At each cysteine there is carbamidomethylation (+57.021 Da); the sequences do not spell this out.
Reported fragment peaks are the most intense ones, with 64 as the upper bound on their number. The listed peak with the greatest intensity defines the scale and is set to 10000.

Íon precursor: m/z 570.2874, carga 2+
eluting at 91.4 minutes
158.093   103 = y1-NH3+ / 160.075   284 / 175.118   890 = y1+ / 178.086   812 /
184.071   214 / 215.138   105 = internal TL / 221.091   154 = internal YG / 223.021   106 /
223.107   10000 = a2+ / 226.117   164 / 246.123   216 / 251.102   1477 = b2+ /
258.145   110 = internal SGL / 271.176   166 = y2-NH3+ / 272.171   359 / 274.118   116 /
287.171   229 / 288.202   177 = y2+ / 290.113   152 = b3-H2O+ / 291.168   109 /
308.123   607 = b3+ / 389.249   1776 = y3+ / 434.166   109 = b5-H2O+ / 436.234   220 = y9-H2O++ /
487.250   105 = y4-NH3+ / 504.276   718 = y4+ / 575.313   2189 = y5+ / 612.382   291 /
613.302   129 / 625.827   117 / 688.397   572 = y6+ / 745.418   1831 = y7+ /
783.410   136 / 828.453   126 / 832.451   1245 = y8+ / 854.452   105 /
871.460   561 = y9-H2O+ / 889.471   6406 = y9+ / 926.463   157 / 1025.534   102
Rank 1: SYGSGLADTLR
Confidence: confident
Competing matches: none
Matched intensity: 89%
Bonds covered: 9 of 10
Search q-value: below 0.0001
Organism: Pseudomonas aeruginosa
Measured neutral mass: 1138.560 Da
Residues whose order the peaks leave open: S1-Y2

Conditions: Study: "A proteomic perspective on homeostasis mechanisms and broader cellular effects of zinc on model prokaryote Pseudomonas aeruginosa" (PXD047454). The biological material was derived from Pseudomonas aeruginosa PAO1. Experimental condition: material: cells; medium: M9 minimal medium; time: 16 h (mid-log phase). The protease here was trypsin. Run on Q Exactive.